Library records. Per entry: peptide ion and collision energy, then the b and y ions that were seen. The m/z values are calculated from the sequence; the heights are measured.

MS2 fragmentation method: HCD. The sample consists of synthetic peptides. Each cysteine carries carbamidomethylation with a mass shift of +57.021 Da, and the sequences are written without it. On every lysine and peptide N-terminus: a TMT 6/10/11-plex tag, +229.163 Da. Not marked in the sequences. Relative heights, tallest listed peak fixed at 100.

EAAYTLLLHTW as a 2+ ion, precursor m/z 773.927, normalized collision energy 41
205.097 -- 6 y1
306.145 -- 5 y2
359.213 -- 13 b1
430.250 -- 17 b2
443.204 -- 4 y3
501.287 -- 40 b3
664.350 -- 46 b4
765.398 -- 100 b5
878.482 -- 75 b6
991.566 -- 43 b7
1104.650 -- 6 b8

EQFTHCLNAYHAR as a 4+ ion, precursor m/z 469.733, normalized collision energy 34
175.119 -- 41 y1
192.111 -- 30 y3++
246.156 -- 45 y2
309.161 -- 6 y5++
359.213 -- 21 b1
366.183 -- 6 y6++
381.182 -- 10 y9+++
383.215 -- 100 y3
422.725 -- 9 y7++
436.727 -- 18 b5++
487.271 -- 47 b2
502.740 -- 34 y8++
516.742 -- 50 b6++
546.278 -- 26 y4
571.270 -- 11 y9++
573.284 -- 27 b7++
617.315 -- 18 y5
621.793 -- 7 y10++
630.306 -- 52 b8++
634.340 -- 28 b3
665.824 -- 38 b9++
731.358 -- 22 y6
735.387 -- 25 b4
844.442 -- 10 y7
872.446 -- 10 b5
1004.473 -- 8 y8

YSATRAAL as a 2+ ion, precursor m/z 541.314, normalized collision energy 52
132.102 -- 31 y1
203.139 -- 15 y2
345.201 -- 4 y7++
393.234 -- 64 b1
404.729 -- 5 b5++
430.277 -- 9 y4
480.266 -- 100 b2
531.325 -- 3 y5
551.303 -- 75 b3
602.362 -- 6 y6
652.350 -- 26 b4
689.394 -- 8 y7

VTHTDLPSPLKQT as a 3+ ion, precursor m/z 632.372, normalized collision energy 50
120.066 -- 2 y1
284.176 -- 37 b3++
329.239 -- 60 b1
334.700 -- 18 b4++
392.214 -- 64 b5++
408.263 -- 2 y5++
430.286 -- 100 b2
448.756 -- 2 b6++
567.345 -- 18 b3
605.382 -- 18 y3
668.393 -- 3 b4
718.466 -- 7 y4
783.420 -- 22 b5
815.519 -- 10 y5
896.504 -- 1 b6
902.551 -- 2 y6

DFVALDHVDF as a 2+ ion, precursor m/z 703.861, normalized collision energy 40
166.086 -- 3 y1
281.113 -- 5 y2
345.197 -- 25 b1
492.266 -- 34 b2
514.274 -- 23 b7++
517.241 -- 2 y4
591.334 -- 47 b3
621.322 -- 3 b9++
662.371 -- 59 b4
775.455 -- 16 b5
890.482 -- 100 b6

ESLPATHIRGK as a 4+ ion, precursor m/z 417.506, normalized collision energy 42
280.519 -- 2 y5+++
295.203 -- 2 y3++
351.745 -- 6 y4++
359.213 -- 62 b1
376.276 -- 4 y1
420.274 -- 10 y5++
433.297 -- 18 y2
446.245 -- 100 b2
470.798 -- 19 y6++
506.317 -- 30 y7++
554.843 -- 22 y8++
559.329 -- 22 b3
589.398 -- 1 y3
702.482 -- 1 y4

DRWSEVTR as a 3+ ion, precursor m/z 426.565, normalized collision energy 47
175.119 -- 100 y1
251.153 -- 23 b2++
276.167 -- 27 y2
345.197 -- 37 b1
375.235 -- 26 y3
387.708 -- 10 b4++
452.230 -- 14 b5++
467.249 -- 3 y7++
501.298 -- 2 b2
504.278 -- 11 y4
591.310 -- 20 y5
777.389 -- 7 y6
903.452 -- 2 b5

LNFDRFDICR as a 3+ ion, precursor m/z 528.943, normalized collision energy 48
175.119 -- 100 y1
335.150 -- 33 y2
343.254 -- 68 b1
433.719 -- 19 y6++
438.250 -- 18 b5++
448.234 -- 94 y3
457.297 -- 87 b2
491.232 -- 2 y7++
511.785 -- 3 b6++
563.261 -- 32 y4
564.766 -- 2 y8++
569.298 -- 58 b7++
604.366 -- 13 b3
621.788 -- 3 y9++
710.329 -- 22 y5
719.393 -- 24 b4
981.457 -- 6 y7